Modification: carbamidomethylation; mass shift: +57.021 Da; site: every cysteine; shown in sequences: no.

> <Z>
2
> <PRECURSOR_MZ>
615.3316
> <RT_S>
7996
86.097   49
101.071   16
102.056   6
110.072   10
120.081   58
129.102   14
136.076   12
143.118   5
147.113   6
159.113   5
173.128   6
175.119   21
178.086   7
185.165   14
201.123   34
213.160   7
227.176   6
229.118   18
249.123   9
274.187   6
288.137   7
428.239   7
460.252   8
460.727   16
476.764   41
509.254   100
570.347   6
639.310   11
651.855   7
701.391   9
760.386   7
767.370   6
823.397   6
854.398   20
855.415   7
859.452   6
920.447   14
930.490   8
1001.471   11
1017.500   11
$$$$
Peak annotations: 175.119 y1 +R, 823.397 y7, 920.447 y8 +P, 460.727 y8++, 1017.500 y9 +P, 509.254 y9++, 213.160 b2 +VI, 185.165 a2, 201.123 internal DL-CO, 229.118 internal DL, 86.097 Imm-L/I, 102.056 Imm-E, 136.076 Imm-Y
Hits:
  VIPPDLAYGER	75%

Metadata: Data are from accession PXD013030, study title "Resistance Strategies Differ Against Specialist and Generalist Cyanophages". Recorded for this sample: organism: Synechococcus; treatment: cyanophage infection. The proteins underwent trypsin digestion. Which instrument and fragmentation? Q Exactive and HCD.